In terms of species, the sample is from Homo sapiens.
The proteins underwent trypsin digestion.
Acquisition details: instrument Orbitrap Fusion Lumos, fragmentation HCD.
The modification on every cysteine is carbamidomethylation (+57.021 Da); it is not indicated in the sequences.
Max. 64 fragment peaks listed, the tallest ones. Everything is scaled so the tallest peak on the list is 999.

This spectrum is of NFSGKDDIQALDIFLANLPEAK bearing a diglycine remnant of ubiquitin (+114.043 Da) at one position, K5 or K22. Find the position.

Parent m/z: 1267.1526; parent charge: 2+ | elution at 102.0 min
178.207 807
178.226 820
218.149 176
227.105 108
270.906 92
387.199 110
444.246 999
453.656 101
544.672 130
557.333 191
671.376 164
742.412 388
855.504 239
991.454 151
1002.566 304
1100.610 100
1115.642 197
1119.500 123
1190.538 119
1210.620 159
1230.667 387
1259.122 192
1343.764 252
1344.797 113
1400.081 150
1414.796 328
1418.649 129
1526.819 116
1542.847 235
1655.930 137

With the modification at K5, the peptide reads NFSGK[+114.0429]DDIQALDIFLANLPEAK. It is K5, and not K22, that fits y4 at 444.246, y7 at 742.412 and y11 at 1230.667.

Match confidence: confident, 99%
Interpreted peaks: {"218.149": "y2", "444.246": "y4", "557.333": "y5", "671.376": "y6", "742.412": "y7", "855.504": "y8", "1002.566": "y9", "1115.642": "y10", "1230.667": "y11", "1343.764": "y12", "1414.796": "y13", "1542.847": "y14", "1655.930": "y15", "991.454": "b8", "1119.500": "b9", "1190.538": "b10", "1418.649": "b12", "227.105": "int(PE)", "387.199": "int(SGK[+114.0429])"}